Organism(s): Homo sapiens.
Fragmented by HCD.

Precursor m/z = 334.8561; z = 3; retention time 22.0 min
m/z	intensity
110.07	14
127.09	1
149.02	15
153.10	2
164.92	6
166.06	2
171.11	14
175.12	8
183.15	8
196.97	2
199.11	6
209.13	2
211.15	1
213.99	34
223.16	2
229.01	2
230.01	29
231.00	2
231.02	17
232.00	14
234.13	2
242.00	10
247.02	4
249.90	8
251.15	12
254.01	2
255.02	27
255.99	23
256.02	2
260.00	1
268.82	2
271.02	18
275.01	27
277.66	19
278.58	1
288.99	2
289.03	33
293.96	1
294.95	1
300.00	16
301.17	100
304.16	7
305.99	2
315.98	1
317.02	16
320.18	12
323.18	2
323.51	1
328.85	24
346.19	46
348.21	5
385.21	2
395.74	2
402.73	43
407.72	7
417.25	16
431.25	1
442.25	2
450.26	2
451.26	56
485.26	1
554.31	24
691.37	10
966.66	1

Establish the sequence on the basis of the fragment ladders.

Neutral mass 1001.546 Da (precursor m/z 334.8561, 3+).

y series | from C-terminus | start H2O + H+ (19.018):
y1 175.12: +156.10 = R
y2 304.16: +129.04 = E
y3 417.25: +113.09 = L/I
y4 554.31: +137.06 = H
y5 691.37: +137.06 = H
From the final y ion to the whole peptide (MH+): 311.18 = a gap that this step does not resolve

That gives [311.18 Da]HHLER; these steps do not settle the rest. L stands for leucine or isoleucine, which have the same mass.

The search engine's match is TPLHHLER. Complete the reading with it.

TPL weighs 311.185, for the gap of 311.18.
Total: 1001.541 Da calculated, 1001.546 Da from the precursor.

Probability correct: 0.99
Peak labels: 110.07: imm(H), 171.11: a2, 175.12: y1, 199.11: b2, 209.13: y3^2+, 268.82: y6^3+, 277.66: y4^2+, 301.17: y7^3+, 304.16: y2, 328.85: precursor-H2O^3+, 346.19: y5^2+, 348.21: PLH internal, 402.73: y6^2+, 417.25: y3, 431.25: b4-H2O, 442.25: y7-H2O^2+, 451.26: y7^2+, 485.26: PLHH internal, 554.31: y4, 691.37: y5